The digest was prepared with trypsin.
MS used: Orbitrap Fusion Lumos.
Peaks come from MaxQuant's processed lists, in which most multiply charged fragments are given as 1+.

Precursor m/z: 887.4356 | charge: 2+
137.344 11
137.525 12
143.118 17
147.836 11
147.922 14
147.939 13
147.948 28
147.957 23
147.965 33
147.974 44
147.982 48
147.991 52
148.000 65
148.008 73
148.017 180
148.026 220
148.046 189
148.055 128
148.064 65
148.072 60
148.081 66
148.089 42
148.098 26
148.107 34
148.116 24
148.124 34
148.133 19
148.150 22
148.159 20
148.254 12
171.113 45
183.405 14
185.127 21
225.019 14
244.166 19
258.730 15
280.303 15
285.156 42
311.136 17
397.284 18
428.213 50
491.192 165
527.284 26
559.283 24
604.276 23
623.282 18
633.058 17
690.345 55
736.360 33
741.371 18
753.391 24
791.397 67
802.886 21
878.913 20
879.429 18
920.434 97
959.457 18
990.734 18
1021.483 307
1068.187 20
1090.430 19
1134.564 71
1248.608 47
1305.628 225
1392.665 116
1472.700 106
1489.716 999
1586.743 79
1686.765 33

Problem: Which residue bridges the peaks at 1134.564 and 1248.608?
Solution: The gap comes to 114.044. The residue that fits is asparagine (N), residue mass 114.043.

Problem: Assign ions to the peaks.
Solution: y13 1489.72, y8 1021.48, y11 1305.63, y12 1392.67, y13-NH3 1472.70, y7 920.43, y14-NH3 1586.74, y9 1134.56, y6 791.40, y5 690.35, y3 428.21, y10 1248.61, b2 171.11, b3 285.16, b8-NH3 736.36, y4 527.28, b8 753.39, y1 185.13, b7-NH3 623.28, a2 143.12

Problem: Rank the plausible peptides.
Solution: VANPSGNLTETYVQDR(+10) - 0.99